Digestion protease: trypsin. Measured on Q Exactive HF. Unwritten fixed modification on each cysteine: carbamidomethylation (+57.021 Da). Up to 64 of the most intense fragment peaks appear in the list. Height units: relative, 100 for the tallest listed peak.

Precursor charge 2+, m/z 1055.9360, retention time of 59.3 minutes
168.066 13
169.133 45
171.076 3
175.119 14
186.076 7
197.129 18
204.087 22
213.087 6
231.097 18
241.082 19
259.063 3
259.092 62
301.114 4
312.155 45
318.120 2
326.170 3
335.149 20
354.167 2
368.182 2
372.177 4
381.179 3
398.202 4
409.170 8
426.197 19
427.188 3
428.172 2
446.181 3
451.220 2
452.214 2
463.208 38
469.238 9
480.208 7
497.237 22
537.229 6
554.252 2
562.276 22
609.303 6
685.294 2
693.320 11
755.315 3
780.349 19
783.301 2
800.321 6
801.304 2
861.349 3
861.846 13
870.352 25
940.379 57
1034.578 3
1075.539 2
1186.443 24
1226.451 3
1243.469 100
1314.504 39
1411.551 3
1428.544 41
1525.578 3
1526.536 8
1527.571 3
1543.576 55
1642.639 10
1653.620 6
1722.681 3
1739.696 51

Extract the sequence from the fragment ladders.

Precursor m/z 1055.9360, charge 2+, neutral mass 2109.857 Da.

y series, reading in from the C-terminus, initial value water plus a proton (19.018):
y1 175.119: +156.101 = R
y2 335.149: +160.030 = C(+57.02)
y3 463.208: +128.059 = Q
y4 562.276: +99.068 = V
y5 693.320: +131.044 = M
y6 780.349: +87.029 = S
y7 940.379: +160.030 = C(+57.02)
y9 1186.443: +246.064 = a gap that may be D + M (this step gives no order)
y10 1243.469: +57.026 = G
y11 1314.504: +71.035 = A
y12 1428.544: +114.040 = N
y13 1543.576: +115.032 = D
y14 1642.639: +99.063 = V
y15 1739.696: +97.057 = P
Delta mass, final y ion to intact peptide (MH+): 371.17 = an unresolved gap

Starting from a proton (1.007), the b series reads from the N-terminus:
b2 259.092: +258.085 = possibly E + E
b3 372.177: +113.085 = L/I

That gives {258.085}LPVDNAG{246.064}CSMVQCR; these steps do not settle the rest. Mass does not tell L from I, so L stands for either.

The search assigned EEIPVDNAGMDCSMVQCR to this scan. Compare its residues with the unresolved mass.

- EE: calculated 258.085, observed 258.085
- MD: calculated 246.067, observed 246.064
The peptide's calculated mass is 2109.859 Da.

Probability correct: 0.99
Interpreted peaks: 169.133 -> internal PV-CO, 175.119 -> y1, 197.129 -> internal PV, 231.097 -> a2, 241.082 -> b2-H2O, 259.092 -> b2, 301.114 -> internal DNA, 312.155 -> internal PVD, 318.120 -> y2-NH3, 335.149 -> y2, 354.167 -> b3-H2O, 372.177 -> b3, 426.197 -> internal PVDN, 446.181 -> y3-NH3, 451.220 -> b4-H2O, 463.208 -> y3, 497.237 -> internal PVDNA, 562.276 -> y4, 693.320 -> y5, 780.349 -> y6, 861.349 -> y15-H2O^2, 861.846 -> y15-NH3^2, 870.352 -> y15^2, 940.379 -> y7, 1186.443 -> y9, 1226.451 -> y10-NH3, 1243.469 -> y10, 1314.504 -> y11, 1428.544 -> y12, 1526.536 -> y13-NH3, 1543.576 -> y13, 1642.639 -> y14, 1722.681 -> y15-NH3, 1739.696 -> y15